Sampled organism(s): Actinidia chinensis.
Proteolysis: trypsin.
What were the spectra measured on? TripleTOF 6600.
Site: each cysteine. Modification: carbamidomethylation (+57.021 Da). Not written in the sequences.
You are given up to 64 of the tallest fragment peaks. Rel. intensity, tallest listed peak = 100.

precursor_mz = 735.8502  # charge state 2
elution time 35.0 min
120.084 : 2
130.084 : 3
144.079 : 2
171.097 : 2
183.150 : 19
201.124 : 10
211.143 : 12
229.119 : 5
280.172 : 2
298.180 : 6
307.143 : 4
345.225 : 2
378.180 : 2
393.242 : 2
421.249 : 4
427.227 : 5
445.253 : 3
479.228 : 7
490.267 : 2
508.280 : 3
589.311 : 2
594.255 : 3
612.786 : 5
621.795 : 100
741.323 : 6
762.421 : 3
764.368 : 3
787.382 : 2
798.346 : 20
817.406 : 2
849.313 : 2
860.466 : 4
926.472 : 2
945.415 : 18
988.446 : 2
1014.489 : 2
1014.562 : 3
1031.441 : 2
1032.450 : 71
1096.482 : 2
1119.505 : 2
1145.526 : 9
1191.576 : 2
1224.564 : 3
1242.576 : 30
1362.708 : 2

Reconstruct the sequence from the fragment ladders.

The precursor at m/z 735.8502, charge 2+, has a neutral mass of 1469.686 Da.

y-ion series, C-terminus onward, starting at 19.018 (water plus a proton):
y2 307.143: +288.125 = possibly C(+57.02) + K (order not shown)
y3 378.180: +71.037 = A
y4 479.228: +101.048 = T
y5 594.255: +115.027 = D
y6 741.323: +147.068 = F
y7 798.346: +57.023 = G
y8 945.415: +147.069 = F
y9 1032.450: +87.035 = S
y10 1145.526: +113.076 = L/I
y11 1242.576: +97.050 = P
Delta mass, final y ion to intact peptide (MH+): 228.12 = possibly D + L/I, or E + V (order not shown)

Sequence with mass gaps: <gap 228.12>PLSFGFDTA<gap 288.125>. Leu and Ile weigh the same, so both are written L.

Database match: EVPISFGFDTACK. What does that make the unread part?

Gap 228.12 -> EV (228.111)
Gap 288.125 -> C[Carbamidomethyl]K (288.126)
The peptide's calculated mass is 1469.686 Da.

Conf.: secure, 99%
Interpreted peaks: 130.08 [y(1)-NH3], 183.15 [internal-PI-CO], 201.12 [a(2)], 211.14 [internal-PI], 229.12 [b(2)], 298.18 [a(3)], 307.14 [y(2)], 378.18 [y(3)], 421.25 [b(4)-H2O], 479.23 [y(4)], 508.28 [b(5)-H2O], 594.26 [y(5)], 612.79 [y(11)-H2O^2], 621.80 [y(11)^2], 741.32 [y(6)], 798.35 [y(7)], 945.42 [y(8)], 1032.45 [y(9)], 1145.53 [y(10)], 1224.56 [y(11)-H2O], 1242.58 [y(11)]